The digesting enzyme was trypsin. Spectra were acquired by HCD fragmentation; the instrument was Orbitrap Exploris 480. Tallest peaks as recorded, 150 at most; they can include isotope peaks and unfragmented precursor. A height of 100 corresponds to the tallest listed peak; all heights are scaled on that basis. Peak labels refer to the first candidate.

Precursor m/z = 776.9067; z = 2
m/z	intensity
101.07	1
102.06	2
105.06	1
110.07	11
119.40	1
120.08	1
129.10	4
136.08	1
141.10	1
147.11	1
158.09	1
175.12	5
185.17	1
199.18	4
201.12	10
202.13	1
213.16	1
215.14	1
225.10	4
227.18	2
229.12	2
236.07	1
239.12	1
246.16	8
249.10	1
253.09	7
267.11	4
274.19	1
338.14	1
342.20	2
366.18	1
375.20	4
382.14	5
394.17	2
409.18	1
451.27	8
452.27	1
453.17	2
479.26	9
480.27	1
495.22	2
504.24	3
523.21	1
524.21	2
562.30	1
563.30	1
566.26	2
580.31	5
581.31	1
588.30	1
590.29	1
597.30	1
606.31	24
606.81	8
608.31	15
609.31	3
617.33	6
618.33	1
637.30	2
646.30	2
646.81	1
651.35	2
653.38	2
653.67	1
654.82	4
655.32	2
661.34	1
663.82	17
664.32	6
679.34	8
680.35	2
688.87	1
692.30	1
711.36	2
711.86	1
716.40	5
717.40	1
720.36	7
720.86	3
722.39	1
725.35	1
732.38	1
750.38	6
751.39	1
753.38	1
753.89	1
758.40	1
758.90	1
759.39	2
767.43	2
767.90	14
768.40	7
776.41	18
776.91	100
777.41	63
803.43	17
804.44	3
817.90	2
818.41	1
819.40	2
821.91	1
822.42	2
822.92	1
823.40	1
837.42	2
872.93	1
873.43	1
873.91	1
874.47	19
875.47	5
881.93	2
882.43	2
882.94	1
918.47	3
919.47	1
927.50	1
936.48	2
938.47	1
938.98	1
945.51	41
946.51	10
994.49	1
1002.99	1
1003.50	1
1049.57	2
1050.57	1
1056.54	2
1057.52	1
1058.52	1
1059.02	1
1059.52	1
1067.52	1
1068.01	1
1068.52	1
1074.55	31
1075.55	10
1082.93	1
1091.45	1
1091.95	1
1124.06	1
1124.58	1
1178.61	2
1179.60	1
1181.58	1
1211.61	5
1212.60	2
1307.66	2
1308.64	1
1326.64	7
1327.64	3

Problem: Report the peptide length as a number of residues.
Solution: Its length is 14 residues.

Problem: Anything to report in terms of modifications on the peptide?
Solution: None to report.

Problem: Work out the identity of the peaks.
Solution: 175.12 y1 +R | 246.16 y2 +A | 375.20 y3 +E | 504.24 y4 +E | 617.33 y5 +L | 716.40 y6 +V | 803.43 y7 +S | 874.47 y8 +A | 945.51 y9 +A | 1074.55 y10 +E | 1211.61 y11 +H | 606.31 y11²⁺ | 1326.64 y12 +D | 663.82 y12²⁺ | 720.36 y13²⁺ +L | 227.18 b2 +LL | 342.20 b3 +D | 479.26 b4 +H | 608.31 b5 +E | 679.34 b6 +A | 750.38 b7 +A | 837.42 b8 +S | 936.48 b9 +V | 1049.57 b10 +L | 1178.61 b11 +E | 1307.66 b12 +E | 158.09 y1-NH3 | 927.50 y9-H2O | 1056.54 y10-H2O | 1057.52 y10-NH3 | 597.30 y11-H2O²⁺ | 654.82 y12-H2O²⁺ | 711.36 y13-H2O²⁺ | 661.34 b6-H2O | 732.38 b7-H2O | 819.40 b8-H2O | 918.47 b9-H2O | 199.18 a2 | 451.27 a4 | 580.31 a5 | 651.35 a6 | 722.39 a7 | 767.90 p-H2O²⁺ | 776.91 p²⁺ | 185.17 VL-CO internal | 201.12 LD-CO internal | 213.16 VL internal | 225.10 DH-CO internal | 229.12 LD internal | 239.12 HE-CO internal | 249.10 HE-H2O internal | 253.09 DH internal | 267.11 HE internal | 366.18 LDH internal | 382.14 DHE internal | 409.18 HEAA internal | 453.17 DHEA internal | 495.22 LDHE internal | 102.06 E immonium | 110.07 H immonium | 202.13 LD-CO internal+i | 452.27 a4+i | 480.27 b4+i | 606.81 y11²⁺+i | 609.31 b5+i | 618.33 y5+i | 655.32 y12-H2O²⁺+i | 664.32 y12²⁺+i | 680.35 b6+i | 711.86 y13-H2O²⁺+i | 717.40 y6+i | 720.86 y13²⁺+i | 751.39 b7+i | 768.40 p-H2O²⁺+i | 777.41 p²⁺+i | 804.44 y7+i | 875.47 y8+i | 919.47 b9-H2O+i | 946.51 y9+i | 1050.57 b10+i | 1058.52 y10-NH3+i | 1059.52 y10-NH3+2i | 1075.55 y10+i | 1179.60 b11+i | 1212.60 y11+i | 1327.64 y12+i

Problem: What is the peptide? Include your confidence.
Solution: {"LLDHEAASVLEEAR": 0.99}

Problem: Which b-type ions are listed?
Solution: b2, b3, b4, b5, b6, b7, b8, b9, b10, b11 and b12.

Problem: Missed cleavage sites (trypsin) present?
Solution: No.

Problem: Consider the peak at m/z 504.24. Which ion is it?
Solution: The peak at m/z 504.24 is y4: the last 4 residues (EEAR), charge 1+.

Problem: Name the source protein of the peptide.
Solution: Glutamine synthetase, type III (glnN, Q72CM5, Nitratidesulfovibrio vulgaris), residues 672 to 685.